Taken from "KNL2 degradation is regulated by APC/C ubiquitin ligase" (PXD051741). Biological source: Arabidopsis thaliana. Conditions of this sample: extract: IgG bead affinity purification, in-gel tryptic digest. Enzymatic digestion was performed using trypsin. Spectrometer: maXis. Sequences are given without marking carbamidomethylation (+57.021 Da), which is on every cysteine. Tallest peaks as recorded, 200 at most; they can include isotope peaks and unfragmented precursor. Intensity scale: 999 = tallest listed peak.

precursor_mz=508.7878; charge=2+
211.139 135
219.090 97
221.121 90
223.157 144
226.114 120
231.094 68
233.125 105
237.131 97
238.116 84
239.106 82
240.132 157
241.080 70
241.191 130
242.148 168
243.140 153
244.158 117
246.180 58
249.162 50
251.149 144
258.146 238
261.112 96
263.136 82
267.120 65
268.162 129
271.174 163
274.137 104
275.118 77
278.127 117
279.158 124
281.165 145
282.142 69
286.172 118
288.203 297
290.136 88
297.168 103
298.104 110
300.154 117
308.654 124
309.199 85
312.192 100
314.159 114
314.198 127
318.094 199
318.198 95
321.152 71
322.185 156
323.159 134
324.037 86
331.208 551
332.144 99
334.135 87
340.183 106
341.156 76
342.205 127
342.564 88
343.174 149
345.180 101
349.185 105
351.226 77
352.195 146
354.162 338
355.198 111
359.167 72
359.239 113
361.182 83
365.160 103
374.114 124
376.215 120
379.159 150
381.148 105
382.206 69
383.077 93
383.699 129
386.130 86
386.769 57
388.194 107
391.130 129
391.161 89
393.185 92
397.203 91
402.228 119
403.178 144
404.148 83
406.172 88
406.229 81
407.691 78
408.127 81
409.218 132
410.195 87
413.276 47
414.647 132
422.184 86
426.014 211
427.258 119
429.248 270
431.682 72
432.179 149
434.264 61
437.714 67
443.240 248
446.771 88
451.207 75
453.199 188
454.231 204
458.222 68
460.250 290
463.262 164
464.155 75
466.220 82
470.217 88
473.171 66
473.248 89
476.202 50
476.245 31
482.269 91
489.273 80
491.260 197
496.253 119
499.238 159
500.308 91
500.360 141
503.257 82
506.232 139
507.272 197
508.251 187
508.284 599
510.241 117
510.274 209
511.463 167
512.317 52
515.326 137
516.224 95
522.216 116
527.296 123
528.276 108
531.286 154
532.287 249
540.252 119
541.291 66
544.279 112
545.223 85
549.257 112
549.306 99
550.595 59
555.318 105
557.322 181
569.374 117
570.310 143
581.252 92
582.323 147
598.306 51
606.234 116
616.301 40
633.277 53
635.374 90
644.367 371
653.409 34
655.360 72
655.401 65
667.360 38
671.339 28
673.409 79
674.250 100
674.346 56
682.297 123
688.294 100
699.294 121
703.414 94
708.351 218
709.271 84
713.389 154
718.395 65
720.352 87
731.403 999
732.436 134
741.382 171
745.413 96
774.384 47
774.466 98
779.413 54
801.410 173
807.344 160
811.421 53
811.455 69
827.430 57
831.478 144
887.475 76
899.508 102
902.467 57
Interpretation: VSVSLAEGVR (secure)
Formula: C43H77N13O15
Theoretical neutral mass: 1015.5662 Da
Backbone bonds with an ion: 5 of 9
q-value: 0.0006
Observed mass: 1015.561 Da
Peak annotations:
  731.403 y7+
  331.208 y3+
  644.367 y6+
  460.250 y4+
  557.322 b6+
  531.286 y5+
  713.389 y7-H2O+
  268.162 b3-H2O+
  286.172 b3+
  355.198 b4-H2O+
  899.508 y9-H2O+